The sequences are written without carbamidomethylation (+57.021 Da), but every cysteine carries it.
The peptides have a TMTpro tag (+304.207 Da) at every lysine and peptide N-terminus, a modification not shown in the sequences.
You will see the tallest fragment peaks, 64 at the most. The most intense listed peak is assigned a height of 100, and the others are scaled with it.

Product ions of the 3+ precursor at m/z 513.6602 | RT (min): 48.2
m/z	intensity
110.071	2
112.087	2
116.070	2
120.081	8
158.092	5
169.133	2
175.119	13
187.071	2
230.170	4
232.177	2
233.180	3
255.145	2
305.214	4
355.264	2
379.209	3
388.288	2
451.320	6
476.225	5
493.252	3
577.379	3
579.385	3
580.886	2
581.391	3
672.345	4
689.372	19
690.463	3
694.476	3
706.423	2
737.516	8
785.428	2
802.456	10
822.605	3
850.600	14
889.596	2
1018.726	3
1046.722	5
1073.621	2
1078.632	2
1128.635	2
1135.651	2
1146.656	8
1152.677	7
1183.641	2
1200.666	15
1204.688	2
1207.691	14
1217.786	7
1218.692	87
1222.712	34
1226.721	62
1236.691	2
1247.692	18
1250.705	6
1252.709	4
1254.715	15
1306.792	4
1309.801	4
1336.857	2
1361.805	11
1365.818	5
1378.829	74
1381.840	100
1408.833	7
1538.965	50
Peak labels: 112.087 (Imm-R-NH3), 120.081 (Imm-F), 158.092 (y1-NH3), 175.119 (y1), 305.214 (tag ion), 379.209 (y3), 476.225 (y4-NH3), 493.252 (y4), 580.886 (b5^2), 672.345 (y6-NH3), 689.372 (y6), 737.516 (b1), 785.428 (y7-NH3), 802.456 (y7), 822.605 (a2), 850.600 (b2), 1018.726 (a4), 1046.722 (b4), 1217.786 (b6), 1538.965 (precursor)
Top hit: KLPVNGFR (99%)
Modifications: only the fixed ones
Chemical formula: C59[13C]14H121N15[15N]4O16
Bond coverage: 6 of 7
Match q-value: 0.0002
Measured neutral mass: 1537.959 Da

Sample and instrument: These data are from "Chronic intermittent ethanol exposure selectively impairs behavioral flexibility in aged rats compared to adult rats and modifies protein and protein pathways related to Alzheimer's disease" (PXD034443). The origin of the sample is Rattus norvegicus. Digestion of the proteins employed trypsin. MS instrument: Q Exactive HF.